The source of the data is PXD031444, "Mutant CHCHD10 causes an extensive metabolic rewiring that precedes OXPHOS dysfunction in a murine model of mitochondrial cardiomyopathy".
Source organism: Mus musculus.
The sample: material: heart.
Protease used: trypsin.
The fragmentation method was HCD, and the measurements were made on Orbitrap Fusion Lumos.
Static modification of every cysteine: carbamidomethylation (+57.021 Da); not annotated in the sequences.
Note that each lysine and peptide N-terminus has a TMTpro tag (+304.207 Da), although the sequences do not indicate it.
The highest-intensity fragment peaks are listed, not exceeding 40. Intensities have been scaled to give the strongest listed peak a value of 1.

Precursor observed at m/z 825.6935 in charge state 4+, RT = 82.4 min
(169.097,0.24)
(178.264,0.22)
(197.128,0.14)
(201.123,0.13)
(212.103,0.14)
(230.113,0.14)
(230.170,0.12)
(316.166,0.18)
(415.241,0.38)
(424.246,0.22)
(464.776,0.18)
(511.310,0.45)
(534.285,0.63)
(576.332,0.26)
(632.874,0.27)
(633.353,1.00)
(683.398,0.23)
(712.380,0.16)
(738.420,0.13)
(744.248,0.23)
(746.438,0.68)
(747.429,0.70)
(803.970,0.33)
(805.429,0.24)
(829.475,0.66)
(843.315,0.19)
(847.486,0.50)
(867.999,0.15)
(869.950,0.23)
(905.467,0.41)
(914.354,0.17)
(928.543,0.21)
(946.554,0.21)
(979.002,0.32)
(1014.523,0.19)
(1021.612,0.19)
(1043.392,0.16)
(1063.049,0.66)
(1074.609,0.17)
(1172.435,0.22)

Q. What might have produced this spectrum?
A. NDVITVQTPAFAESVTEGDVRWEK (0.99)

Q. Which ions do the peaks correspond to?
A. y5 at 1021.612; y5++ at 511.310; y9++ at 712.380; y11++ at 805.429; y12++ at 869.950; y13++ at 905.467; y14++ at 979.002; y15++ at 1014.523; y16++ at 1063.049; b2 at 534.285; b3 at 633.353; b4 at 746.438; b5 at 847.486; b6 at 946.554; b7 at 1074.609; b5-H2O at 829.475; b6-H2O at 928.543; internal PA at 169.097; internal TV at 201.123; internal QT-H2O at 212.103; internal QT at 230.113; internal PAF at 316.166

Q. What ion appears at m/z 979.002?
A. What appears at m/z 979.002 is y14++, namely the last 14 residues (FAESVTEGDVRWEK), charge 2+.